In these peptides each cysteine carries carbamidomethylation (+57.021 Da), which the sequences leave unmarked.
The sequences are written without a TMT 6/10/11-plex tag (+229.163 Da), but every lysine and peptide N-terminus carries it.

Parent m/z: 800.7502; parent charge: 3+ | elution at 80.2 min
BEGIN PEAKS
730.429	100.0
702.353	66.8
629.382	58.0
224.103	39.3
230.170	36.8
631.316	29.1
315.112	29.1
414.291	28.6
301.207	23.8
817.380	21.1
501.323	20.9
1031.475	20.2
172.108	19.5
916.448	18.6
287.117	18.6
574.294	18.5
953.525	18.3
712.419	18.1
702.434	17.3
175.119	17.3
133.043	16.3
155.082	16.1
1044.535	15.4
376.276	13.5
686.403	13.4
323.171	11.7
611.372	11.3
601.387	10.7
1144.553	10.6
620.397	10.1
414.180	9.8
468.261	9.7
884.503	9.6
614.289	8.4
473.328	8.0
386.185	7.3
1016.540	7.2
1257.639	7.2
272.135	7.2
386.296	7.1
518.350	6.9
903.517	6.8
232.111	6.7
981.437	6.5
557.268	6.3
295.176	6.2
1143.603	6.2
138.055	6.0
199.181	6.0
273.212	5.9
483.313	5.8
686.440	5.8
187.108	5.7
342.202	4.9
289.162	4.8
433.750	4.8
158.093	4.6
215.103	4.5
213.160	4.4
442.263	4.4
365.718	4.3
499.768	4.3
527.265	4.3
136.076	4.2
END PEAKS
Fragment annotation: y1 (175.119); y2 (289.162); y5 (574.294); y6 (631.316); y7 (702.353); y8 (817.380); y9 (916.448); y10 (1031.475); y11 (1144.553); y12 (1257.639); b1 (301.207); b2 (414.291); b3 (501.323); b4 (629.382); b5 (730.429); b7 (884.503); b8 (1044.535); b9 (1143.603); y1-NH3 (158.093); y2-NH3 (272.135); y5-NH3 (557.268); y6-NH3 (614.289); b3-H2O (483.313); b4-H2O (611.372); b5-H2O (712.419); a1 (273.212); a2 (386.296); a3 (473.328); a4 (601.387); a5 (702.434); a8 (1016.540); internal-PG (155.082); internal-DV-CO (187.108); internal-VL (213.160); internal-DV (215.103); internal-PGC (315.112); internal-LLD (342.202); internal-PGCV (414.180); internal-PGCVL (527.265); imm C(cam) (133.043); whole tag (230.170)
Putative IDs: {"AISQTPGCVLLDVDAGPSTNR": "high, 99%"}
Modified residues: only the fixed ones; Elemental formula: C98[13C]4H171N28[15N]O35S; Calculated monoisotopic mass: 2399.2318 Da; Mass error: -1.2 ppm; Share of listed intensity explained: 76%; Bonds covered: 17 of 20; Protein: Formimidoyltransferase-cyclodeaminase (Ftcd, Q91XD4); Protein positions: 26-46; Organism: Mus musculus; Measured neutral mass: 2399.229 Da; Stretches of unproven order: P6-G7, P17-T19

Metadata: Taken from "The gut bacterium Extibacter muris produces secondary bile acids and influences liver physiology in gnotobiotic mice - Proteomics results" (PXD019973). Taxon: Mus musculus. Conditions of this sample: material: liver. Proteins were cut into peptides with trypsin. The mass spectrometer used for acquisition was Q Exactive HF.